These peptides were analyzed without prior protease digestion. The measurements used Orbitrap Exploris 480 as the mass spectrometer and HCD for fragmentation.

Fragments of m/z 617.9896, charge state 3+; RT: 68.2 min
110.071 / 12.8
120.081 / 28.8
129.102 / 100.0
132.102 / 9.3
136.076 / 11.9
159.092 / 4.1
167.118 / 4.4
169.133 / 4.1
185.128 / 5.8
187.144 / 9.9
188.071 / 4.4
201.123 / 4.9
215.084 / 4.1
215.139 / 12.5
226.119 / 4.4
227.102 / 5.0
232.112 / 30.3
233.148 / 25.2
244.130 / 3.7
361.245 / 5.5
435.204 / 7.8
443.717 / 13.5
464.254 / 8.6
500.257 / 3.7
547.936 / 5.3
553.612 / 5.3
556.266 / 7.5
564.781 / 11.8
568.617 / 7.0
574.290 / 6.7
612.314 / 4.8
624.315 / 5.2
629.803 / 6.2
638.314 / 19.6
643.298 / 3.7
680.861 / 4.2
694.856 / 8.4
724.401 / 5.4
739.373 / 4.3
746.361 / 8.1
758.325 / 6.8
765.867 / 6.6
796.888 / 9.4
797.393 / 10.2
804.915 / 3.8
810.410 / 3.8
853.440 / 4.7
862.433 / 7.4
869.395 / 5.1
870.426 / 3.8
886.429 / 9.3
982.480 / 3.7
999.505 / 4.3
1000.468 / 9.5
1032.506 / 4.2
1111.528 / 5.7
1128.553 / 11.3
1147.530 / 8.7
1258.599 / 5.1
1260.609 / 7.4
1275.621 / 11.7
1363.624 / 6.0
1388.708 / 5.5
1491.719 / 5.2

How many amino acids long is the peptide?
Length: 15 residues.

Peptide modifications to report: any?
No modifications to list.

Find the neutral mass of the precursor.
1850.947 Da, the result of (m/z minus 1.00728) times 3.

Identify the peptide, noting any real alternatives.
* KDIEREDIEFICKTI (99%)

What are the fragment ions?
int. CK at 232.112 | Imm-F at 120.081 | y2 at 233.148 | b10^2 at 638.314 | b7^2 at 443.717 | y2-18 at 215.139 | b9^2 at 564.781 | b10 at 1275.621 | b9 at 1128.553 | y1 at 132.102 | b7 at 886.429 | y4 at 464.254 | b11^2 at 694.856 | b12^2 at 746.361 | b7-17^2 at 435.204 | b9-17^2 at 556.266 | y14^2 at 862.433 | b10-17^2 at 629.803 | b9-17 at 1111.528 | y3 at 361.245 | b11 at 1388.708 | y6 at 724.401 | b12 at 1491.719 | b10-17 at 1258.599 | b7-17 at 869.395 | b2-17 at 227.102 | precursor-17^3 at 612.314 | y7 at 853.440 | b2-18 at 226.119 | y12-18^2 at 739.373 | b8 at 999.505 | b13^2 at 810.410 | y13^2 at 804.915 | b8^2 at 500.257 | b2 at 244.130 | b8-17 at 982.480

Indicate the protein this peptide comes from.
T-complex protein 1 subunit delta (CCT4, P50991, Homo sapiens), residues 326 to 340.

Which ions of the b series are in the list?
b2, b7, b8, b9, b10, b11, b12 and b13.